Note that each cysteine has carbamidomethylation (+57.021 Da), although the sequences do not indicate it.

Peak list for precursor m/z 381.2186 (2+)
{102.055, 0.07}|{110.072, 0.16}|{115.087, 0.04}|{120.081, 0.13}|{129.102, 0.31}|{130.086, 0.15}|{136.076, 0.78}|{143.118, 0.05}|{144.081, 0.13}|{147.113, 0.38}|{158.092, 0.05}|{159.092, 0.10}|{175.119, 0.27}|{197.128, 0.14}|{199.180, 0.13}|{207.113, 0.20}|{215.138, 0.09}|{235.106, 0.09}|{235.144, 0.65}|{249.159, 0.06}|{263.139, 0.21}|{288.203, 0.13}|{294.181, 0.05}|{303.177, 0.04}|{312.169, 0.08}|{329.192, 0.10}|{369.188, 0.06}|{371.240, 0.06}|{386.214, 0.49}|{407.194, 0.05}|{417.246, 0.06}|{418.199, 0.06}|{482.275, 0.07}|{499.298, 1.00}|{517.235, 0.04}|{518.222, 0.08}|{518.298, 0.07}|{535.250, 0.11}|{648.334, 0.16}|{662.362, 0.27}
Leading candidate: VYLGPGR (99%)
Theoretical neutral mass: 760.4232 Da; Precursor error: -0.7 ppm; Bond coverage: 5 of 6; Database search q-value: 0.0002; Source protein: Plexin-B1 (Plxnb1, Q8CJH3); Residues: 431-437; Neutral mass: 760.423 Da; Stretches of unproven order: P5-G6
Peak assignments: 136.076 -> imm Y, 158.092 -> y1-NH3, 175.119 -> y1, 235.144 -> a2, 263.139 -> b2, 312.169 -> y3-NH3, 329.192 -> y3, 369.188 -> y4-NH3, 386.214 -> y4, 482.275 -> y5-NH3, 499.298 -> y5, 662.362 -> y6

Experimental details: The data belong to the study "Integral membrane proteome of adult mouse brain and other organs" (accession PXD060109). The sample originates from Mus musculus. Experimental condition: genotype: wild type; material: forebrain; extract: integral membrane fraction (carbonate-extracted); time: adult. Enzymatic digestion was performed using trypsin.